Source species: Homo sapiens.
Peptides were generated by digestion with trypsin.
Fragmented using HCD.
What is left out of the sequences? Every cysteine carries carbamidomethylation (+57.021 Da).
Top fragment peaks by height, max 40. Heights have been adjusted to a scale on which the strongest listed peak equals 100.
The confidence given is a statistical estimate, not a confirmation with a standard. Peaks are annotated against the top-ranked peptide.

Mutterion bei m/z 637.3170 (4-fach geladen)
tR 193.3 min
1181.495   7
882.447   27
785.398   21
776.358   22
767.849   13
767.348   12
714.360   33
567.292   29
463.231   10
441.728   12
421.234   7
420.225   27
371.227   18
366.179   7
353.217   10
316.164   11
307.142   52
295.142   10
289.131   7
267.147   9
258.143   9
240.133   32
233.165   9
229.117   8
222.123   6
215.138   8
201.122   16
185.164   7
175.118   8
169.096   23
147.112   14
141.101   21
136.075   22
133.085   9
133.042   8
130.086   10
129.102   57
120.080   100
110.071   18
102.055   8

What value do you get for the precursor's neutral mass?
2545.239 Da, calculated as (m/z − 1.00728) × 4.

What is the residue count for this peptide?
It has 20 residues.

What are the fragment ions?
147.11 y1 +K | 307.14 y2 +C | 420.23 y3 +L | 567.29 y4 +F | 714.36 y5 +F | 785.40 y6 +A | 882.45 y7 +P | 441.73 y7++ | 258.14 b2 +EK | 371.23 b3 +L | 776.36 b12++ | 129.10 y1-H2O | 130.09 y1-NH3 | 289.13 y2-H2O | 240.13 b2-H2O | 353.22 b3-H2O | 767.35 b12-H2O++ | 767.85 b12-NH3++ | 102.06 a1 | 141.10 int PA-CO | 169.10 int PA | 215.14 int LT | 267.15 int FF-CO | 295.14 int FF | 316.16 int PAF | 366.18 int AFF | 463.23 int PAFF | 110.07 imm H | 120.08 imm F | 133.04 imm C(cam) | 136.08 imm Y

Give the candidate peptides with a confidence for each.
1. EKLTELM(ox)FEHYNIPAFFLCK, near certain, 99%

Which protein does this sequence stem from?
Actin-like protein 6A (ACTL6A, O96019), residues 134 to 153.

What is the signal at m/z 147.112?
For m/z 147.112, the assignment is y1: the last residue (K), charge 1+.